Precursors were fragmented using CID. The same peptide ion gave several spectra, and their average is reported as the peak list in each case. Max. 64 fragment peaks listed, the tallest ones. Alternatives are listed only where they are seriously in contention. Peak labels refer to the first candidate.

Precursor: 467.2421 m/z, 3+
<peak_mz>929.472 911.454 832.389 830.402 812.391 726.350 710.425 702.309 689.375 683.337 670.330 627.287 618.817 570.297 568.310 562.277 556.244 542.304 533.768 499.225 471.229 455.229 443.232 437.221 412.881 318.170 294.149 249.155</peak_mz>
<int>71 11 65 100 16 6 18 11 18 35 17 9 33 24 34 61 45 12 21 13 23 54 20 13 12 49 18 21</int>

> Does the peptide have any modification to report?
None.

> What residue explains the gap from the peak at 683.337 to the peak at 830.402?
Gap: 147.065 | Match: phenylalanine (F) | Residue mass: 147.068

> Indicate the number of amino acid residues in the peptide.
13 residues long.

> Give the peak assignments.
y4 318.170 | y5 +H 455.229 | y6 +I 568.310 | y7 +D 683.337 | y8 +F 830.402 | y9 +V 929.472 | y10++ +H 533.768 | y11++ +G 562.277 | y12++ +L 618.817 | y12+++ 412.881 | b4 471.229 | b5 +V 570.297 | b7 +FD 832.389 | b12++ 627.287 | y8-H2O 812.391 | y9-H2O 911.454 | a2 249.155 | a4 443.232 | a5 542.304 | int(GHV) 294.149 | int(HVFD) 499.225

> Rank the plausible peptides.
YLGHVFDIHGGGK
Probability: 99%